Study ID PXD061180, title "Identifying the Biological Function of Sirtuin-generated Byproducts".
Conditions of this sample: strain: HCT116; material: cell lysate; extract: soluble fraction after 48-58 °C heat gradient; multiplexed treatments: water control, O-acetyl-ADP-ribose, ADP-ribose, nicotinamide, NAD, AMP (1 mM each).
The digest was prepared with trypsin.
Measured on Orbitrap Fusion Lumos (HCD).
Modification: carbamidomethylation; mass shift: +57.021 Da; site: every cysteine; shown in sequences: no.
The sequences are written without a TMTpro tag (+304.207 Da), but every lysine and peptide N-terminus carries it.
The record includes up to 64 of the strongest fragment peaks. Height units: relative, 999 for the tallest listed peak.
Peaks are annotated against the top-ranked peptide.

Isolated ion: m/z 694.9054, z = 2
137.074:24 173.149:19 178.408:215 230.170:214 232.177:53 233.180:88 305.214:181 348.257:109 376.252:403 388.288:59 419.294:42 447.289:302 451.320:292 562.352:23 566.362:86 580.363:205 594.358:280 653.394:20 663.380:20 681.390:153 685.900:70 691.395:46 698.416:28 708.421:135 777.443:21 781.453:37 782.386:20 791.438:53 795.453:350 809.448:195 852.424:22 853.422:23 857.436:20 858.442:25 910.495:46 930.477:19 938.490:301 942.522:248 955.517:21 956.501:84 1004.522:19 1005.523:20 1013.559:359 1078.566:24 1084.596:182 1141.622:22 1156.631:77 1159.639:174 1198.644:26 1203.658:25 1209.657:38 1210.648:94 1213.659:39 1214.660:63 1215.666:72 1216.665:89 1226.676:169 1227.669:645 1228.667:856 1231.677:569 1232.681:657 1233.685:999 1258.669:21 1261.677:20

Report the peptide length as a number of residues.
Length: 7 residues.

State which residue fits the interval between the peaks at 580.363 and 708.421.
A difference of 128.058 is observed; it matches glutamine (Q), residue mass 128.059.

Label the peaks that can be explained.
305.214 → intact tag
348.257 → a1+
376.252 → b1+
419.294 → a2+
447.289 → b2+
451.320 → y1+
562.352 → y2-H2O+
566.362 → a3+
580.363 → y2+
594.358 → b3+
653.394 → a4+
663.380 → b4-H2O+
681.390 → b4+
685.900 → prec-H2O++
691.395 → y3-NH3+
708.421 → y3+
777.443 → y4-H2O+
781.453 → a5+
791.438 → b5-H2O+
795.453 → y4+
809.448 → b5+
910.495 → a6+
938.490 → b6+
942.522 → y5+
1013.559 → y6+

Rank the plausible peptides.
AAFSQEK
Match confidence: 99%